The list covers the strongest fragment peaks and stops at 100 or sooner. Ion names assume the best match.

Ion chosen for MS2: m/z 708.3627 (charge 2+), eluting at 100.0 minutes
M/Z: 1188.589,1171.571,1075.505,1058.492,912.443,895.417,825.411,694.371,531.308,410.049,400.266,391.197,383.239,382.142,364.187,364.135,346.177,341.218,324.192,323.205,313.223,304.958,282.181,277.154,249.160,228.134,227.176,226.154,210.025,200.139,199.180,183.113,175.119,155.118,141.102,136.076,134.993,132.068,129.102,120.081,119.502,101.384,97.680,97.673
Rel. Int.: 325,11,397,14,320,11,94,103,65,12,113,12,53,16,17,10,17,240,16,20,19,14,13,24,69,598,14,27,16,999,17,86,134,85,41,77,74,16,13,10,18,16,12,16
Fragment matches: 136.08 = imm(Y), 175.12 = y1, 199.18 = IL-CO internal, 200.14 = a2, 226.15 = PK internal, 227.18 = IL internal, 228.13 = b2, 249.16 = LY-CO internal, 277.15 = LY internal, 313.22 = a3, 323.21 = b3-H2O, 324.19 = b3-NH3, 341.22 = b3, 346.18 = LYS-H2O internal, 364.14 = YSM-H2O internal, 364.19 = LYS internal, 382.14 = YSM internal, 383.24 = y3-NH3, 400.27 = y3, 531.31 = y4, 694.37 = y5, 825.41 = y6, 895.42 = y7-NH3, 912.44 = y7, 1075.51 = y8, 1171.57 = y9-NH3, 1188.59 = y9
Candidates, best first:
#1 NILYSMYMPKR | 99%
PTMs: none | Monoisotopic mass: 1414.7101 Da | Share of listed intensity explained: 89% | Bond coverage: 8 of 10 | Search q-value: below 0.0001 | Measured neutral mass: 1414.711 Da | Order not fixed by the main ion series: N1-I2, P9-K10

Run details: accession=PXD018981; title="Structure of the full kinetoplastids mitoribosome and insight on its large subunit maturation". The study's record names Leishmania tarentolae and Trypanosoma cruzi cruzi. Enzyme: trypsin. Fragmentation was carried out by HCD, with Q Exactive as the instrument.